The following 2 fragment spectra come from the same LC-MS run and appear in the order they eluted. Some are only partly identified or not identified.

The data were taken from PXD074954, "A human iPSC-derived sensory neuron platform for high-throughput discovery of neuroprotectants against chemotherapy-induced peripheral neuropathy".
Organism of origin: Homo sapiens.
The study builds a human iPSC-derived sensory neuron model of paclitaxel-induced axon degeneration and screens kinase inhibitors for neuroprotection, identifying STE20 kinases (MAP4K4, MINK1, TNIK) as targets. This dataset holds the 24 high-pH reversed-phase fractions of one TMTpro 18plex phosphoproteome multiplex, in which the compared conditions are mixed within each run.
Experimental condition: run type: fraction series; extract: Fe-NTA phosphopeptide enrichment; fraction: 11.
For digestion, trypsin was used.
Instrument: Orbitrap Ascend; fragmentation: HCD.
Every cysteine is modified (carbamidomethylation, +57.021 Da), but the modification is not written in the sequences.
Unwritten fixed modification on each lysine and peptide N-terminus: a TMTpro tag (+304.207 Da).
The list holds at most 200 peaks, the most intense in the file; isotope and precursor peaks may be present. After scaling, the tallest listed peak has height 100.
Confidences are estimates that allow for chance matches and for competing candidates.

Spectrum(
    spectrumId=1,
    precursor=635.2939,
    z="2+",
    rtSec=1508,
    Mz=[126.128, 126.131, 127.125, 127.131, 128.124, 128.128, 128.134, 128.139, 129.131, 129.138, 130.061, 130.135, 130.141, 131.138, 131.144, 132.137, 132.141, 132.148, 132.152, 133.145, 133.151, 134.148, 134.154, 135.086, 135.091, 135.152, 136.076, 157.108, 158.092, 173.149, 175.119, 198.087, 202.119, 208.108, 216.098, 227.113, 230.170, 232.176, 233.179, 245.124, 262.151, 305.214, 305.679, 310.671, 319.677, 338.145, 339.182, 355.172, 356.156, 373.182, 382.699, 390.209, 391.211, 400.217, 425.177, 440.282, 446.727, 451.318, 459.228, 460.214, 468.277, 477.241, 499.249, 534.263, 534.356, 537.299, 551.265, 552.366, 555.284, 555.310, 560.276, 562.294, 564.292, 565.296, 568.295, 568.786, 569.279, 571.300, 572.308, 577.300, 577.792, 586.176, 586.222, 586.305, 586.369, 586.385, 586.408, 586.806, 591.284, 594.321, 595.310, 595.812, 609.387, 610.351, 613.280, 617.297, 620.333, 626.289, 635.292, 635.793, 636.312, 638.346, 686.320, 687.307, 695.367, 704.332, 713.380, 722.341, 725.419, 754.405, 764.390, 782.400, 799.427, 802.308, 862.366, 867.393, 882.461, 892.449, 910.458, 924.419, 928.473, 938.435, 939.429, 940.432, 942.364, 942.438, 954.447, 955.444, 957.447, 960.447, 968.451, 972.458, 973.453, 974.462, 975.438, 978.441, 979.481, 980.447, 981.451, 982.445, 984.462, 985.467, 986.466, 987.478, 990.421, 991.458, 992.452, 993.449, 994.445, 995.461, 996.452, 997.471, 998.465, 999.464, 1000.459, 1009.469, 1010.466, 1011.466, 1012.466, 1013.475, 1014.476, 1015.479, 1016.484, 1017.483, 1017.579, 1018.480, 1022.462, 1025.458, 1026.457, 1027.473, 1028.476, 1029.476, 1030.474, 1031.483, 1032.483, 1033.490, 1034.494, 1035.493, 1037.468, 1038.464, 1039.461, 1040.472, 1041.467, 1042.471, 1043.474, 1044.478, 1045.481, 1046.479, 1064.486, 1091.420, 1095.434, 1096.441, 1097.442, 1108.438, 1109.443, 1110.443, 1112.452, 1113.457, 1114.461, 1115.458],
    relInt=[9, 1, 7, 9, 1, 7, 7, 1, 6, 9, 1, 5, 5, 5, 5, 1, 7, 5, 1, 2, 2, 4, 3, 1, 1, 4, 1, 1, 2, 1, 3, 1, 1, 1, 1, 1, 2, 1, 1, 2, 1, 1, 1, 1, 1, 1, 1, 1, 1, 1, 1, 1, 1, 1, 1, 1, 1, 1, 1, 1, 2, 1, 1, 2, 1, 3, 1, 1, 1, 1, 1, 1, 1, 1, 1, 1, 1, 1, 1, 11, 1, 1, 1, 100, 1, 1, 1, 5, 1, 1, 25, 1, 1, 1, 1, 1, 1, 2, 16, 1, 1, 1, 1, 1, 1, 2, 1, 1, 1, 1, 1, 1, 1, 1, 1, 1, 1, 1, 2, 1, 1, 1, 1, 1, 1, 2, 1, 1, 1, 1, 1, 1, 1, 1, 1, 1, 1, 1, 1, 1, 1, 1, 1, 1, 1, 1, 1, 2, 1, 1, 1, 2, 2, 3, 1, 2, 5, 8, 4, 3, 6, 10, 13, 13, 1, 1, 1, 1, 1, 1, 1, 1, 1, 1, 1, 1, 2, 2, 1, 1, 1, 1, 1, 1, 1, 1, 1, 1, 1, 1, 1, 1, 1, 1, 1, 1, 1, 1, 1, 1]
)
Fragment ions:
m/z 175.119: y1 +R
m/z 262.151: y2 +S
m/z 390.209: y3 +Q
m/z 477.241: y4 +S
m/z 534.263: y5 +G
m/z 802.308: y7 +S[Phospho]T
m/z 468.277: b1 +Y
m/z 157.108: y1-H2O
m/z 158.092: y1-NH3
m/z 245.124: y2-NH3
m/z 373.182: y3-NH3
m/z 459.228: y4-H2O
m/z 460.214: y4-NH3
m/z 617.297: y6-H2O
m/z 704.332: y7-H3PO4
m/z 537.299: b2-H3PO4
m/z 638.346: b3-H3PO4
m/z 695.367: b4-H3PO4
m/z 782.400: b5-H3PO4
m/z 862.366: b5-H2O
m/z 910.458: b6-H3PO4
m/z 990.421: b6-H2O
m/z 440.282: a1
m/z 586.305: precursor-H3PO4 2+
m/z 626.289: precursor-H2O 2+
m/z 635.292: precursor 2+
m/z 198.087: SQ-H2O internal
m/z 216.098: SQ internal
m/z 136.076: imm(Y)
m/z 305.214: cleaved tag
m/z 126.128: reporter ion
m/z 126.131: reporter ion
m/z 127.125: reporter ion
m/z 127.131: reporter ion
m/z 128.124: reporter ion
m/z 128.128: reporter ion
m/z 128.134: reporter ion
m/z 128.139: reporter ion
m/z 129.131: reporter ion
m/z 129.138: reporter ion
m/z 130.135: reporter ion
m/z 130.141: reporter ion
m/z 131.138: reporter ion
m/z 131.144: reporter ion
m/z 132.137: reporter ion
m/z 132.141: reporter ion
m/z 132.148: reporter ion
m/z 132.152: reporter ion
m/z 133.145: reporter ion
m/z 133.151: reporter ion
m/z 134.148: reporter ion
m/z 134.154: reporter ion
m/z 135.152: reporter ion
m/z 391.211: y3 isotope
m/z 635.793: precursor 2+ isotope
Sequence: YS[Phospho]TGSQSR
Conf.: 80%
Lower-ranked matches: YST[Phospho]GSQSR [15%]
Species: Homo sapiens

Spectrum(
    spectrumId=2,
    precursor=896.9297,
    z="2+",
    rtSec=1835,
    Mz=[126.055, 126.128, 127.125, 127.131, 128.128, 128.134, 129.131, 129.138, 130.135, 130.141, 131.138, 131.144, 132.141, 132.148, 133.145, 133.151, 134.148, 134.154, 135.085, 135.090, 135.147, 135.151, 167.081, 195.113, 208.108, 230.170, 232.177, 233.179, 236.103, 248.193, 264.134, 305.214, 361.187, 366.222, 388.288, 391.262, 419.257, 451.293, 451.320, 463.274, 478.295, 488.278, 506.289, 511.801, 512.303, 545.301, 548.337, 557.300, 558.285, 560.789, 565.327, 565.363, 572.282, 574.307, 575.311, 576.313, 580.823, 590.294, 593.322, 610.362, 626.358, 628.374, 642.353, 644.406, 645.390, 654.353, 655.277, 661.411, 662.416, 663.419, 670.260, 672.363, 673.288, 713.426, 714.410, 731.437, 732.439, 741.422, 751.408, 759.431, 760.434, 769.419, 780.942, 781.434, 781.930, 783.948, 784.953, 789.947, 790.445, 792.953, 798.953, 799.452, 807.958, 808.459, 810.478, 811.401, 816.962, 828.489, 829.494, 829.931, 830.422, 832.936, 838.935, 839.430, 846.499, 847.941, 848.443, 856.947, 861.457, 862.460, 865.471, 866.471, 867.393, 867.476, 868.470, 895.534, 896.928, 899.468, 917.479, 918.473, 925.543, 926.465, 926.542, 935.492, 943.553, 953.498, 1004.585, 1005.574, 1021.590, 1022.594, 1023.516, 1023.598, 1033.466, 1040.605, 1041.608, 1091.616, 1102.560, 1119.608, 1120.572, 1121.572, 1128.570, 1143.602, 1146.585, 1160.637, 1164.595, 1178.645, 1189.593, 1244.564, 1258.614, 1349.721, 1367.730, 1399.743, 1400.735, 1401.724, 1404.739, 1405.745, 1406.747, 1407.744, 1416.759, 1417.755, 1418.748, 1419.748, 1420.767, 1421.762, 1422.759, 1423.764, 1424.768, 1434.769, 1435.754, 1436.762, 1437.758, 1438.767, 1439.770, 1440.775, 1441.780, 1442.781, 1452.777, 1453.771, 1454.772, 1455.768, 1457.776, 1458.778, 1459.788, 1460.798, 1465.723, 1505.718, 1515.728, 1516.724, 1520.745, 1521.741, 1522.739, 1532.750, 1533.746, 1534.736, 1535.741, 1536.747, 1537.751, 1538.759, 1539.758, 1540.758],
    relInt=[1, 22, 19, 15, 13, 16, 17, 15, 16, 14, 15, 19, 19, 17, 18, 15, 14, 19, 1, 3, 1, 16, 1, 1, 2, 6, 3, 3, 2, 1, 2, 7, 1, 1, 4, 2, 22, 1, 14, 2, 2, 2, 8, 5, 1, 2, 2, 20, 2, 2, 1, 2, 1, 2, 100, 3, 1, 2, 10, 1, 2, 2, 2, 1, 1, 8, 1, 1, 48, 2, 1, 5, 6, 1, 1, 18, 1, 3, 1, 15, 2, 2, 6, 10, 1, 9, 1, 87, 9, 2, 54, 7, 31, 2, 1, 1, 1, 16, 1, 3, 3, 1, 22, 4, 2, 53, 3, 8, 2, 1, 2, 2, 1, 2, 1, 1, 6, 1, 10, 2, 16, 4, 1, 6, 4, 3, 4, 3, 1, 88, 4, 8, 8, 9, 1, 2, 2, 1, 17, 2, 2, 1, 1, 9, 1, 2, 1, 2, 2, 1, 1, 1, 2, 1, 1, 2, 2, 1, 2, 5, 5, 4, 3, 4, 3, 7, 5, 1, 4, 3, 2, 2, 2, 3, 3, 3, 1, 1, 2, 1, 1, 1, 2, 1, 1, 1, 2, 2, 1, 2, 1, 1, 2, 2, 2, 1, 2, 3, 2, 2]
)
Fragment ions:
m/z 451.320: y1 +K
m/z 565.363: y2 +N
m/z 662.416: y3 +P
m/z 926.465: y5 +PS[Phospho]
m/z 1023.516: y6 +P
m/z 1120.572: y7 +P
m/z 560.789: y7 2+
m/z 419.257: b1 +N
m/z 506.289: b2 +S
m/z 673.288: b3 +S[Phospho]
m/z 867.393: b5 +PP
m/z 548.337: y2-NH3
m/z 644.406: y3-H2O
m/z 645.390: y3-NH3
m/z 731.437: y4-H3PO4
m/z 811.401: y4-H2O
m/z 828.489: y5-H3PO4
m/z 925.543: y6-H3PO4
m/z 463.274: y6-H3PO4 2+
m/z 1022.594: y7-H3PO4
m/z 1102.560: y7-H2O
m/z 511.801: y7-H3PO4 2+
m/z 1189.593: y8-H3PO4
m/z 488.278: b2-H2O
m/z 575.311: b3-H3PO4
m/z 655.277: b3-H2O
m/z 672.363: b4-H3PO4
m/z 769.419: b5-H3PO4
m/z 866.471: b6-H3PO4
m/z 1033.466: b7-H3PO4
m/z 1244.564: b9-H3PO4
m/z 391.262: a1
m/z 478.295: a2
m/z 847.941: precursor-H3PO4 2+
m/z 896.928: precursor 2+
m/z 195.113: PP internal
m/z 670.260: PPPS[Phospho]PN internal
m/z 305.214: cleaved tag
m/z 126.128: reporter ion
m/z 127.125: reporter ion
m/z 127.131: reporter ion
m/z 128.128: reporter ion
m/z 128.134: reporter ion
m/z 129.131: reporter ion
m/z 129.138: reporter ion
m/z 130.135: reporter ion
m/z 130.141: reporter ion
m/z 131.138: reporter ion
m/z 131.144: reporter ion
m/z 132.141: reporter ion
m/z 132.148: reporter ion
m/z 133.145: reporter ion
m/z 133.151: reporter ion
m/z 134.148: reporter ion
m/z 134.154: reporter ion
m/z 135.147: reporter ion
m/z 135.151: reporter ion
m/z 512.303: y7-H3PO4 2+ isotope
m/z 576.313: b3-H3PO4 isotope
m/z 663.419: y3 isotope
m/z 732.439: y4-H3PO4 isotope
m/z 829.494: y5-H3PO4 isotope
m/z 848.443: precursor-H3PO4 2+ isotope
m/z 867.476: b6-H3PO4 isotope
m/z 926.542: y6-H3PO4 isotope
m/z 1023.598: y7-H3PO4 isotope
m/z 1121.572: y7 isotope
Sequence: NSS[Phospho]PPPS[Phospho]PNK
Conf.: 99%
Calculated monoisotopic mass: 1791.8455 Da; Error: -0.4 ppm; Explained intensity: 59%; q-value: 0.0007; Species: Homo sapiens